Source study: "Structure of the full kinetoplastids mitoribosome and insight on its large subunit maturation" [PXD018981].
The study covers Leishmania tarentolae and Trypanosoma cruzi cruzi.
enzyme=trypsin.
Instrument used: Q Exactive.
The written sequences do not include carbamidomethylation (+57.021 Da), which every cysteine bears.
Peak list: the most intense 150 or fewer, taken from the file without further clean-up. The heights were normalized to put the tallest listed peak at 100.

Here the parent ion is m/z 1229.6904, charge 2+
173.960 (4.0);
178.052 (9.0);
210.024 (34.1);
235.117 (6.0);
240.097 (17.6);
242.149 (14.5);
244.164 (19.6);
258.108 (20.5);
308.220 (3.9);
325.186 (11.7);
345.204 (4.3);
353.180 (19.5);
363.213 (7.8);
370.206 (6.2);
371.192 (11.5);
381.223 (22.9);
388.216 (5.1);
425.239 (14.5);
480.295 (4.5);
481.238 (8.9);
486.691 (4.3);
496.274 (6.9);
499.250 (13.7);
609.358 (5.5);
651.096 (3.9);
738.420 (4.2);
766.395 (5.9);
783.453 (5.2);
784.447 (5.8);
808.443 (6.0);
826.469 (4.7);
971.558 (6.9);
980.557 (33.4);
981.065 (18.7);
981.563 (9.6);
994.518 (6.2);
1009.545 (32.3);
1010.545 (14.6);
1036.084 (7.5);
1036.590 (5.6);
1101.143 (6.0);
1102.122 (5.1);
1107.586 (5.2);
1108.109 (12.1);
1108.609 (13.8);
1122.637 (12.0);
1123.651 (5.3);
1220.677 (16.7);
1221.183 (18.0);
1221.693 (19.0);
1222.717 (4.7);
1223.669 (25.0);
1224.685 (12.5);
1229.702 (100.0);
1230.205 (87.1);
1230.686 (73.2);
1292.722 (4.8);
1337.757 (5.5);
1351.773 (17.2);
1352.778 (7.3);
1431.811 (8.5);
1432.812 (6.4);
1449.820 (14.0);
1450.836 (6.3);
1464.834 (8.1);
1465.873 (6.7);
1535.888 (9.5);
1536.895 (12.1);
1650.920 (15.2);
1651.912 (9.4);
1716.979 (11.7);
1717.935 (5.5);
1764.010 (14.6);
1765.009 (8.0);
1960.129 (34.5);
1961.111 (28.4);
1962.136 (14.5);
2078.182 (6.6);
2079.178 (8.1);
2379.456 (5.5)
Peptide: EQLQPVLDALKTLPEGFVVHPK (confidence 0.99)
Precursor mass error: +1.3 ppm; Bonds covered: 15 of 21
Interpreted peaks: 244.164 -> y2 +PK; 381.223 -> y3 +H; 480.295 -> y4 +V; 783.453 -> y7 +GFV; 1009.545 -> y9 +PE; 1122.637 -> y10 +L; 1223.669 -> y11 +T; 1351.773 -> y12 +K; 1464.834 -> y13 +L; 1535.888 -> y14 +A; 1650.920 -> y15 +D; 1764.010 -> y16 +L; 1960.129 -> y18 +PV; 980.557 -> y18++; 1101.143 -> y20++ +LQ; 258.108 -> b2 +EQ; 371.192 -> b3 +L; 499.250 -> b4 +Q; 808.443 -> b7 +PVL; 994.518 -> b9 +DA; 1107.586 -> b10 +L; 1449.820 -> b13 +KTL; 2078.182 -> b19; 1108.109 -> b20++ +H; 363.213 -> y3-H2O; 971.558 -> y18-H2O++; 1036.084 -> y19-NH3++; 240.097 -> b2-H2O; 353.180 -> b3-H2O; 481.238 -> b4-H2O; 609.358 -> b11-H2O++; 1431.811 -> b13-H2O; 1220.677 -> parent-H2O++; 235.117 -> int(HP); 242.149 -> int(QL); 325.186 -> int(QPV); 370.206 -> int(QLQ); 425.239 -> int(PVLD); 496.274 -> int(PVLDA); 981.065 -> y18++ 13C; 981.563 -> y18++ 13C2; 1010.545 -> y9 13C; 1036.590 -> y19-NH3++ 13C; 1108.609 -> b20++ 13C; 1221.183 -> parent-H2O++ 13C; 1221.693 -> parent-H2O++ 13C2; 1352.778 -> y12 13C; 1432.812 -> b13-H2O 13C; 1536.895 -> y14 13C; 1651.912 -> y15 13C; 1765.009 -> y16 13C; 2079.178 -> b19 13C